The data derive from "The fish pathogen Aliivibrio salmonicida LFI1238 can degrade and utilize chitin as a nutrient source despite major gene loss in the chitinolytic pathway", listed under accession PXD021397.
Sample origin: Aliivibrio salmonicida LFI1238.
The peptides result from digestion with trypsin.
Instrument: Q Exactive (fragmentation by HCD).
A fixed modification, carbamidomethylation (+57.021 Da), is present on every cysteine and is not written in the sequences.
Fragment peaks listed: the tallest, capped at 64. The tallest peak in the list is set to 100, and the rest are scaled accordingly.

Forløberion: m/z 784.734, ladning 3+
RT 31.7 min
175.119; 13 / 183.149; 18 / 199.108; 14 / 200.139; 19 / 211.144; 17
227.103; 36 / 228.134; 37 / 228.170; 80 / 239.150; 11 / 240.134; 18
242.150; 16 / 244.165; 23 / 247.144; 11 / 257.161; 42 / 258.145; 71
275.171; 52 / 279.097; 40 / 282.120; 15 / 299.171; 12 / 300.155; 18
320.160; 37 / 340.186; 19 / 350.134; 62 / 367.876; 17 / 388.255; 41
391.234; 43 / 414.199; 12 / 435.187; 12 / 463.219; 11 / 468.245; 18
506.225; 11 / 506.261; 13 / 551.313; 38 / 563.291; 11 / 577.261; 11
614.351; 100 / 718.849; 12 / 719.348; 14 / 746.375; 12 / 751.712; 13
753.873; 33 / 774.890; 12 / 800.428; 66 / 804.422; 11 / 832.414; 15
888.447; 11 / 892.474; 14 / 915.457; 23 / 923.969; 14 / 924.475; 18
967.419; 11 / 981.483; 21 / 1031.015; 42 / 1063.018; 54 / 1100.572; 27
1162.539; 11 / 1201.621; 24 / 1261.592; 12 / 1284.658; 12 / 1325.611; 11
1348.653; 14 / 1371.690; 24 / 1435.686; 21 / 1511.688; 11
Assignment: VKYDALNLSM[Oxidation]TGKDWPEIQK
Match confidence: 99%
Modifications: oxidation on M10 | Calculated monoisotopic mass: 2351.1831 Da | Backbone bonds with an ion: 15 of 19 | Protein match: Tail-specific protease (prc, B6ELC6) | Organism: Aliivibrio salmonicida
Ions assigned: y5 at 614.35 | b2 at 228.17 | y2-NH3 at 258.15 | y6 at 800.43 | internal YDA at 350.13 | y18++ at 1063.02 | y2 at 275.17 | b3 at 391.23 | y18-CH4SO++ at 1031.02 | y2-H2O at 257.16 | y3 at 388.26 | internal YD at 279.10 | internal LN at 228.13 | internal PE at 227.10 | y9 at 1100.57 | y10 at 1201.62 | y12-CH4SO at 1371.69 | y7 at 915.46 | y12 at 1435.69 | y17++ at 981.48 | internal PEI at 340.19 | internal LN-CO at 200.14 | y16++ isotope at 924.48 | internal DAL at 300.16 | internal PEIQ at 468.25 | b2-NH3 at 211.14 | internal IQ at 242.15 | y16++ at 923.97 | internal PE-CO at 199.11 | y11 at 1348.65 | b4 at 506.26 | y19+++ at 751.71 | internal DALN at 414.20 | y13++ at 774.89 | y11-CH4SO at 1284.66 | internal ALN at 299.17 | internal YDAL at 463.22 | y15++ at 888.45 | b7 at 804.42